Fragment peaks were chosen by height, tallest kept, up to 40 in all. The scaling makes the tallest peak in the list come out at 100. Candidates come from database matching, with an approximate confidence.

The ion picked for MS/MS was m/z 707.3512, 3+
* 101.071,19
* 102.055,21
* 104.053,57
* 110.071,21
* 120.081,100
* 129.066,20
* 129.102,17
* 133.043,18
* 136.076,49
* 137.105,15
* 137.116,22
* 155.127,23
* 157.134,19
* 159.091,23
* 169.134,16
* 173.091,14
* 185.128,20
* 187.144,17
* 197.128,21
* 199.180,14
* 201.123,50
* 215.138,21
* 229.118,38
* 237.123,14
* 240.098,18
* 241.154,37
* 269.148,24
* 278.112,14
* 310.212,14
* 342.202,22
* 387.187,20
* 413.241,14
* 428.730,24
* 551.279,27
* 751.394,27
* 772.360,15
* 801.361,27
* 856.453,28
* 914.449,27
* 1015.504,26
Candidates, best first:
1) IC[+57.0215]TLSQSMAITYSLFQEK	about even
Precursor neutral mass: 2119.032 Da
Peak labels: {"101.071": "imm. Q", "102.055": "imm. E", "104.053": "imm. M", "120.081": "imm. F", "129.102": "y1-H2O", "133.043": "imm. C(cam)", "136.076": "imm. Y", "387.187": "y3-NH3", "551.279": "y4", "751.394": "y6", "772.360": "b7-H2O", "914.449": "y7", "1015.504": "y8"}

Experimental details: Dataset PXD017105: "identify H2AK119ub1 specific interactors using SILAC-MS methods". The sample under study is from Homo sapiens. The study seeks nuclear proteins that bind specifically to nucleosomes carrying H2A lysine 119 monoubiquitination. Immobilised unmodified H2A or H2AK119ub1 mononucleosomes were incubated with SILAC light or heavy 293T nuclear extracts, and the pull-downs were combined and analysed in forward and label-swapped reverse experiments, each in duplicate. Conditions of this sample: strain: HEK293T; material: nuclear extract pull-down; extract: mononucleosome pull-down, in-gel digest; bait: H2AK119ub1 mononucleosome and unmodified H2A mononucleosome mixed. The sample was digested using trypsin. Acquisition: HCD on Q Exactive.